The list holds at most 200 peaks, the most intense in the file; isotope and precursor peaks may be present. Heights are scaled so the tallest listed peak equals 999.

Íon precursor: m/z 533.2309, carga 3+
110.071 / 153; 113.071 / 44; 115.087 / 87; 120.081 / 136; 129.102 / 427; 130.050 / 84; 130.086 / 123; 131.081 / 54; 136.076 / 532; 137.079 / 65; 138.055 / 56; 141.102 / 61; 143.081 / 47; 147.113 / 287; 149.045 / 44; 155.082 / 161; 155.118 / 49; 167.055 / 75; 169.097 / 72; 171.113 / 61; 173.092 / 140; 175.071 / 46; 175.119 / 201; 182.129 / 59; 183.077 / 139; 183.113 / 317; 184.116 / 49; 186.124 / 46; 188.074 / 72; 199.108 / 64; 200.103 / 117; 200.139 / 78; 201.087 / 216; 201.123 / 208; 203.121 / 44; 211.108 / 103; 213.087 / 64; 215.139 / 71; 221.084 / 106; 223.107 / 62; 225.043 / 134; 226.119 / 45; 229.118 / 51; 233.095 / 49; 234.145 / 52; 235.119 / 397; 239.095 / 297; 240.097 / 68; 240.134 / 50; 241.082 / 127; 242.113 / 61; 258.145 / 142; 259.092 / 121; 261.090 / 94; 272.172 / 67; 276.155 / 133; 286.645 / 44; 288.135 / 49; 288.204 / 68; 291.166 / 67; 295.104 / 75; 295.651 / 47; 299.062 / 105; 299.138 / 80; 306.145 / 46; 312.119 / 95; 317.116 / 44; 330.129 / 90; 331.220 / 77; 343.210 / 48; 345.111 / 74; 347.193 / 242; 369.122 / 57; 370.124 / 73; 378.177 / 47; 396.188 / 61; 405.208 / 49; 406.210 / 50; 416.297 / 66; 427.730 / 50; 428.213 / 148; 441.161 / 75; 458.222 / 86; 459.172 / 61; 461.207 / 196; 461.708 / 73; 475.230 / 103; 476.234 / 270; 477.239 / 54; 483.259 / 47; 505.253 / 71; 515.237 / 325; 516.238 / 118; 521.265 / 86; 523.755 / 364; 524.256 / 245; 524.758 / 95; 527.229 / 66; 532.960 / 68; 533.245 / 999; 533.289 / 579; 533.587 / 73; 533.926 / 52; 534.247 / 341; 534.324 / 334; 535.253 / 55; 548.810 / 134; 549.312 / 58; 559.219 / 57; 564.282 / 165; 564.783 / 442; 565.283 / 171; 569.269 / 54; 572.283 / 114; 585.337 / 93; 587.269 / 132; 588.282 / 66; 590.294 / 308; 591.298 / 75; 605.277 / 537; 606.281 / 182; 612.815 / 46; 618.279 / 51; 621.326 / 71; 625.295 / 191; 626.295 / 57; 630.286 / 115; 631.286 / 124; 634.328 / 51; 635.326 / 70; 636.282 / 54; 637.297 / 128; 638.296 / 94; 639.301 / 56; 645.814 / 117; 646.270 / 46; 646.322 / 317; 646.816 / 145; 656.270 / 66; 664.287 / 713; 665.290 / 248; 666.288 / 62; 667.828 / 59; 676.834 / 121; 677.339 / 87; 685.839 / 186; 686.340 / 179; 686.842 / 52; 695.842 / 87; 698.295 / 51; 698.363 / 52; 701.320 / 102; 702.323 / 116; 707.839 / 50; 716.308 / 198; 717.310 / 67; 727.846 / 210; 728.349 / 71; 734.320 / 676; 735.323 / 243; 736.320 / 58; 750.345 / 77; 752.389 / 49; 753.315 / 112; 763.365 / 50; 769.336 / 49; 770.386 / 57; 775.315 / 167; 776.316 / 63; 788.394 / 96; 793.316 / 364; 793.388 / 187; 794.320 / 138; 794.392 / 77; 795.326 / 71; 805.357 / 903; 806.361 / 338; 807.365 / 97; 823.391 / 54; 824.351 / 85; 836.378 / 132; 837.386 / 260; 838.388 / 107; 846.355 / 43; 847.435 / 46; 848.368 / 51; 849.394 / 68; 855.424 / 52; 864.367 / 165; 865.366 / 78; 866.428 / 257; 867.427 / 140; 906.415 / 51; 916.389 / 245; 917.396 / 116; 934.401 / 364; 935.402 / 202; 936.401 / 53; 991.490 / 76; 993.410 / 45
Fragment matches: 110.07 imm(H); 129.10 y1-H2O; 130.09 y1-NH3; 147.11 y1; 235.12 b2; 242.11 internal-GPS; 258.15 y2-H2O; 276.16 y2; 312.12 internal-EAE-H2O; 330.13 internal-EAE; 347.19 y3; 396.19 internal-PGPSG; 458.22 y4-H2O; 459.17 internal-EAEE; 515.24 b6-H2O; 516.24 b6-H2O isotope; 527.23 precursor-H2O+++; 587.27 y5-H2O; 605.28 y5; 606.28 y5 isotope; 664.29 b7; 665.29 b7 isotope; 666.29 b7 2nd isotope; 716.31 y6-H2O; 717.31 y6-H2O isotope; 734.32 y6; 735.32 y6 isotope; 736.32 y6 2nd isotope; 775.32 b8-H2O; 776.32 b8-H2O isotope; 805.36 y7; 806.36 y7 isotope; 807.37 y7 2nd isotope; 846.36 b9-H2O; 864.37 b9; 865.37 b9 isotope; 916.39 y8-H2O; 917.40 y8-H2O isotope; 934.40 y8; 935.40 y8 isotope; 936.40 y8 2nd isotope; 993.41 b10
Best match: HPGPSGMEAEEEAEK (almost certain)
Chemical formula: C65H100N18O27S | Precursor mass error: -1.1 ppm | Intensity explained: 33% | Source protein: Phostensin (Ppp1r18, Q8BQ30) | Residues: 346-360 | Species: Mus musculus | Neutral mass: 1596.671 Da | Residues whose order the peaks leave open: H1-P2, G3-M7

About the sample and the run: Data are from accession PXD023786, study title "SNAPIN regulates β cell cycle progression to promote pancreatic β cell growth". Sample organism: Mus musculus. Recorded for this sample: strain: Min6; material: pancreatic beta cell line cells; treatment: anti-Flag pull-down; extract: Flag immunoprecipitation eluate. Cleaved with trypsin. For these measurements the instrument was Orbitrap Fusion Lumos and fragmentation was done by HCD.